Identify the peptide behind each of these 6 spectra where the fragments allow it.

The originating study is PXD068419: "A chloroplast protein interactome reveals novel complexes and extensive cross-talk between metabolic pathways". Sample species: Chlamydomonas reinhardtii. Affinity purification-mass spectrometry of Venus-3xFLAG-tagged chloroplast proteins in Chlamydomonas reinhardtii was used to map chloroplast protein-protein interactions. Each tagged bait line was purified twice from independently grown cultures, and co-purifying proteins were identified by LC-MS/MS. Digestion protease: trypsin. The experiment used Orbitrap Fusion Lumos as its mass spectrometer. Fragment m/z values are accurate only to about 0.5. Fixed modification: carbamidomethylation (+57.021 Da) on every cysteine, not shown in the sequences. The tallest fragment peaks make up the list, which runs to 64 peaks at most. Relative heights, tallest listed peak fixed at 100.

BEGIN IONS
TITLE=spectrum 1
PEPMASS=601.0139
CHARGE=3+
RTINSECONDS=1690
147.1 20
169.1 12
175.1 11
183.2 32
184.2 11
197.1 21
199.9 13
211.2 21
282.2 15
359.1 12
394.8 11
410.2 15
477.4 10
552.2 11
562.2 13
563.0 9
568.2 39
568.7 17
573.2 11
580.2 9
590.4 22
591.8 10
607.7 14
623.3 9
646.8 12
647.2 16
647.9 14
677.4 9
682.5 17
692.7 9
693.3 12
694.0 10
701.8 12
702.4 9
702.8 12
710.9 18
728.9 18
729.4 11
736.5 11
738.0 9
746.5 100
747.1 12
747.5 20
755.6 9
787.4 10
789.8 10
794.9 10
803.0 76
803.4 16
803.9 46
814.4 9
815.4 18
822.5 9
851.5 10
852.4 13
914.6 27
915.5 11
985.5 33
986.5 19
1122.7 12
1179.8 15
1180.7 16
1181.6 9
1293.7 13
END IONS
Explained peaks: {"147.1": "y1", "815.4": "y7", "914.6": "y8", "985.5": "y9", "1122.7": "y10", "1179.8": "y11", "590.4": "y11++", "646.8": "y12++", "710.9": "y13++", "746.5": "y14++", "803.0": "y15++", "851.5": "y16++", "568.2": "y16+++", "197.1": "b2", "169.1": "a2", "282.2": "a3", "915.5": "y8 M+1"}
Top candidate: VPLAQLGHAVQRPVGMK
P(correct): 99%
Theoretical neutral mass: 1800.0192 Da
Cleavages seen: 11 of 16
Neutral mass: 1800.020 Da
Peptide ends: one end was not made by the enzyme

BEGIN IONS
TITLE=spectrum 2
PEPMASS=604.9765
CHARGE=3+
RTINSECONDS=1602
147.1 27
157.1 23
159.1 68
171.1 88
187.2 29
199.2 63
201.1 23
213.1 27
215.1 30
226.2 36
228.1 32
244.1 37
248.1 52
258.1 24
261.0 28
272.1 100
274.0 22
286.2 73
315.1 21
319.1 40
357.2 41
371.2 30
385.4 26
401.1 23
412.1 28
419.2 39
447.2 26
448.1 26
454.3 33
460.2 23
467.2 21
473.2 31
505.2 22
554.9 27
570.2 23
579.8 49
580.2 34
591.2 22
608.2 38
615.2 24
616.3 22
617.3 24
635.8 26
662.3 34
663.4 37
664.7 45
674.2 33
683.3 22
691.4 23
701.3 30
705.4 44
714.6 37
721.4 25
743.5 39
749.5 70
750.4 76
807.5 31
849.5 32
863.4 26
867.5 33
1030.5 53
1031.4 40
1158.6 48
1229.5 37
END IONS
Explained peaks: {"147.1": "y1", "454.3": "y3", "617.3": "y4", "1030.5": "y8", "1158.6": "y9", "579.8": "y9++", "1229.5": "y10", "615.2": "y10++", "664.7": "y11++", "714.6": "y12++", "171.1": "b2", "286.2": "b3", "385.4": "b4", "258.1": "a3", "1031.4": "y8 M+1"}
Top candidate: LGDVVVAKGNNQYCFK at M+1
P(correct): 99%
Theoretical neutral mass: 1810.9036 Da
Cleavages seen: 10 of 15
Neutral mass: 1811.908 Da (M+1 peak)

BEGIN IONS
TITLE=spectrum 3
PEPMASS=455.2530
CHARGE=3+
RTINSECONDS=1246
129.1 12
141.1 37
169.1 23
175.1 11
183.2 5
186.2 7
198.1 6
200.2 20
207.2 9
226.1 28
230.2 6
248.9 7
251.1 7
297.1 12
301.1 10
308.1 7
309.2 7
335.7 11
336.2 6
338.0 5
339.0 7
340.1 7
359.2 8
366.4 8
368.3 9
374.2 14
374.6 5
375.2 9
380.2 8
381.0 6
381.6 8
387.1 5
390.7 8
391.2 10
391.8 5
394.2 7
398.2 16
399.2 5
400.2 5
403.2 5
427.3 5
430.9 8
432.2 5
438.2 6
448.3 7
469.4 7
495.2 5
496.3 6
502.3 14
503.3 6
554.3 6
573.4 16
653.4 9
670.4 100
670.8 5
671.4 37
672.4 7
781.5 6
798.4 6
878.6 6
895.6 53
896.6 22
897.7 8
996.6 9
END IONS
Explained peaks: {"175.1": "y1", "374.2": "y3", "502.3": "y4", "573.4": "y5", "670.4": "y6", "335.7": "y6++", "798.4": "y7", "895.6": "y8", "448.3": "y8++", "996.6": "y9", "169.1": "b2", "368.3": "b4", "469.4": "b5", "141.1": "a2", "503.3": "y4 M+1", "896.6": "y8 M+1"}
Top candidate: APAQTPQPAKAQR
P(correct): 99%
Theoretical neutral mass: 1362.7368 Da
Cleavages seen: 9 of 12
Neutral mass: 1362.737 Da
Peptide ends: one end was not made by the enzyme

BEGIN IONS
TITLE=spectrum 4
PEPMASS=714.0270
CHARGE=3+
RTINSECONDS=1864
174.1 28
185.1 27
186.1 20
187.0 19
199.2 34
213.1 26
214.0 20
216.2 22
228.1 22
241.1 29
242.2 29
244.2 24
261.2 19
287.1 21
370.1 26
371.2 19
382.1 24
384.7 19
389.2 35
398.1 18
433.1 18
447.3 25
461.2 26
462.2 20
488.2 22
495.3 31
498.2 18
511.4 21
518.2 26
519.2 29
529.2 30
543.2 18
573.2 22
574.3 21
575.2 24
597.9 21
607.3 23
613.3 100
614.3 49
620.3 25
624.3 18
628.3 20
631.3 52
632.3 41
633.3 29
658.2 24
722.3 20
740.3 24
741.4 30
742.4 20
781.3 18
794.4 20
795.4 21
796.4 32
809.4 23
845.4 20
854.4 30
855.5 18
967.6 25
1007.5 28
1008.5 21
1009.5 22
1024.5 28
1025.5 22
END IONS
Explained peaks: none
Top candidate: unknown
Neutral mass: 2139.059 Da

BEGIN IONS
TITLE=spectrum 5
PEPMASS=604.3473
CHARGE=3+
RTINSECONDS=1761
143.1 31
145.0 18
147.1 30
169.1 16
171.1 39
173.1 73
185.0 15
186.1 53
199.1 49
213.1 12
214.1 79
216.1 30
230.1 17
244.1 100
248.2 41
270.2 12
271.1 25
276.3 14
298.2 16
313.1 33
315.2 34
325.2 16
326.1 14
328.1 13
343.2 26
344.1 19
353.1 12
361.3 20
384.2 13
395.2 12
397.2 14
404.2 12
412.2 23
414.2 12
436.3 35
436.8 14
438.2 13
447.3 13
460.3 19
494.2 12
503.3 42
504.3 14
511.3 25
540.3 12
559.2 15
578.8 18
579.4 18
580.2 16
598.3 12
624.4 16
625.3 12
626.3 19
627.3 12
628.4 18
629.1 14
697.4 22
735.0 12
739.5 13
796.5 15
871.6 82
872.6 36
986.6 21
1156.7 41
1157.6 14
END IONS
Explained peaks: {"147.1": "y1", "248.2": "y2", "361.3": "y3", "460.3": "y4", "871.6": "y8", "436.3": "y8++", "986.6": "y9", "1156.7": "y11", "578.8": "y11++", "628.4": "y12++", "735.0": "y14++", "173.1": "b2", "244.1": "b3", "343.2": "b4", "230.1": "y2-H2O", "325.2": "b4-H2O", "145.0": "a2", "216.1": "a3", "315.2": "a4", "414.2": "a5", "872.6": "y8 M+1", "1157.6": "y11 M+1"}
Top candidate: N[Deamidated]GAVVNVGIDPSKVVITK
P(correct): 98%
Theoretical neutral mass: 1810.0200 Da
Cleavages seen: 11 of 17
Neutral mass: 1810.020 Da

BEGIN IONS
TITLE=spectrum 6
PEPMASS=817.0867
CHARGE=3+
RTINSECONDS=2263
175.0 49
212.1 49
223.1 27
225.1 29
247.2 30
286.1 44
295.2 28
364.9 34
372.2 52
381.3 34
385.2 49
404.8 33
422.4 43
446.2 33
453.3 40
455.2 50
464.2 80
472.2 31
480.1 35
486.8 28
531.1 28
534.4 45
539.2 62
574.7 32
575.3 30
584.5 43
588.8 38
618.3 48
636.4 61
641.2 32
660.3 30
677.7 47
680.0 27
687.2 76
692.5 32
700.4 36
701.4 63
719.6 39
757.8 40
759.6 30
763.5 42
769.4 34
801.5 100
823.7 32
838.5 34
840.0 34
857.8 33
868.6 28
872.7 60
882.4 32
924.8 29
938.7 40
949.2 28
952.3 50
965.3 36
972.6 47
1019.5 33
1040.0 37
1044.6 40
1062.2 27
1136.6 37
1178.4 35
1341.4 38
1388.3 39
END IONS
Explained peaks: {"175.0": "y1", "700.4": "y6", "801.5": "y7", "1136.6": "y10", "882.4": "y16++", "938.7": "y17++", "1062.2": "y19++", "212.1": "b2", "687.2": "b6", "972.6": "b9", "486.8": "b9++"}
Top candidate: NPDCSLLATLVQ[Deamidated]STFTQGVQLR
P(correct): 50%
Close rivals: NPDCSLLATLVQSTFTQGVQLR at M+1 [15%]
Neutral mass: 2448.238 Da